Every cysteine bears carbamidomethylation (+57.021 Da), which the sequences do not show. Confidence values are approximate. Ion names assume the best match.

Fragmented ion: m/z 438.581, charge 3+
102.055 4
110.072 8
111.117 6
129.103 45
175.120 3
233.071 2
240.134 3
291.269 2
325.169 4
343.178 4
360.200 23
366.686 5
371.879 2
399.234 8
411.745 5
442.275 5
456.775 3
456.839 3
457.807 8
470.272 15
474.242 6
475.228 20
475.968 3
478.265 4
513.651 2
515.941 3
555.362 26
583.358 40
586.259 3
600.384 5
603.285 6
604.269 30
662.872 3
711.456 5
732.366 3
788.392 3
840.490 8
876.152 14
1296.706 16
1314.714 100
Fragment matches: 175.120 y1 +R, 360.200 y4 +GGA, 474.242 y5 +N, 603.285 y6 +E, 399.234 b3 +RLE, 470.272 b4 +A, 583.358 b5 +L, 711.456 b6 +K, 840.490 b7 +E, 343.178 y4-NH3, 586.259 y6-NH3, 411.745 b7-H2O^2+, 442.275 a4, 555.362 a5, 102.055 Imm-E
Peptide call: RLEALKENGGAR
Posterior probability: 0.99
PTMs: none
Elemental formula: C54H96N20O18
Calculated mass: 1312.7211 Da
Intensity explained: 35%
Protein: Apolipoprotein A-I (APOA1, P02647)
Protein positions: 201-212
Neutral mass: 1312.721 Da
Order taken from the database: R1-E3, G9-A11

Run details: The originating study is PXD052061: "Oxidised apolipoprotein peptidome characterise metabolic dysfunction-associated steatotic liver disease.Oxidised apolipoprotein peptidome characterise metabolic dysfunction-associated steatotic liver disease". The specimen is from Homo sapiens. Sample conditions: material: serum. Prep note: protease digestion skipped. What were the spectra measured on? Q Exactive.